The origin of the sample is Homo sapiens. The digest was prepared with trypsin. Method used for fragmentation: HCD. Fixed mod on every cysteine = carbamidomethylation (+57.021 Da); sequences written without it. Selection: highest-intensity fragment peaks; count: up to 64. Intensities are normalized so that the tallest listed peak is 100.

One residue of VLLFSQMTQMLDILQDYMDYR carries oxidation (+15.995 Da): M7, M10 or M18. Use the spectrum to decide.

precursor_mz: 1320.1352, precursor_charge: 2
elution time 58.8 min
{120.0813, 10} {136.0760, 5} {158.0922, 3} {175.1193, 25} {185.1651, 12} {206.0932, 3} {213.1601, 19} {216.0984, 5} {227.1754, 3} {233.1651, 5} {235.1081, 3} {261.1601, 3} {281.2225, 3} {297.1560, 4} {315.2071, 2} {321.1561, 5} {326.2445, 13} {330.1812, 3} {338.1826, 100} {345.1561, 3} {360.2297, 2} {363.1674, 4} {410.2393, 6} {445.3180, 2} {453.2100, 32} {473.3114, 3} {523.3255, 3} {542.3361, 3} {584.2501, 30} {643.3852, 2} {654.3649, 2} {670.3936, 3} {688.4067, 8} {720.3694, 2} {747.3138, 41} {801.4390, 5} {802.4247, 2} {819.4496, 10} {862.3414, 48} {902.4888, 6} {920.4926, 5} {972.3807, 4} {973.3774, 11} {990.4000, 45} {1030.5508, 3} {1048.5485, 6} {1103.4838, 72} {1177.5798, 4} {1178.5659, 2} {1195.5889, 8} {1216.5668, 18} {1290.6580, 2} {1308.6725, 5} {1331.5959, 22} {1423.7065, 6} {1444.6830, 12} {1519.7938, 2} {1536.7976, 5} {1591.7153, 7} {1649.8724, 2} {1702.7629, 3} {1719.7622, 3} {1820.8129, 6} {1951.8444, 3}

b7 at 819.4496, b9 at 1048.5485 and y12 at 1591.7153 can be explained by M10 but not by M7. M10 fits y6 at 862.3414, y7 at 990.4000 and y8 at 1103.4838; the alternative, M18, fails to. The modification is on M10: VLLFSQMTQM(ox)LDILQDYMDYR.

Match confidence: 99%
Explained peaks:
mz,ion
120.0813,F immonium
136.0760,Y immonium
158.0922,y1-NH3
175.1193,y1
185.1651,a2
213.1601,b2
216.0984,SQ internal
227.1754,LL internal
233.1651,LF-CO internal
235.1081,FS internal
261.1601,LF internal
321.1561,y2-NH3
326.2445,b3
338.1826,y2
345.1561,FSQ-H2O internal
363.1674,FSQ internal
445.3180,a4
453.2100,y3
473.3114,b4
542.3361,b5-H2O
584.2501,y4
670.3936,b6-H2O
688.4067,b6
747.3138,y5
801.4390,b7-H2O
802.4247,b7-NH3
819.4496,b7
862.3414,y6
902.4888,b8-H2O
920.4926,b8
972.3807,y7-H2O
973.3774,y7-NH3
990.4000,y7
1048.5485,b9
1103.4838,y8
1177.5798,b10-H2O
1178.5659,b10-NH3
1195.5889,b10
1216.5668,y9
1290.6580,b11-H2O
1308.6725,b11
1331.5959,y10
1423.7065,b12
1444.6830,y11
1591.7153,y12
1649.8724,b14
1702.7629,y13-NH3
1719.7622,y13
1820.8129,y14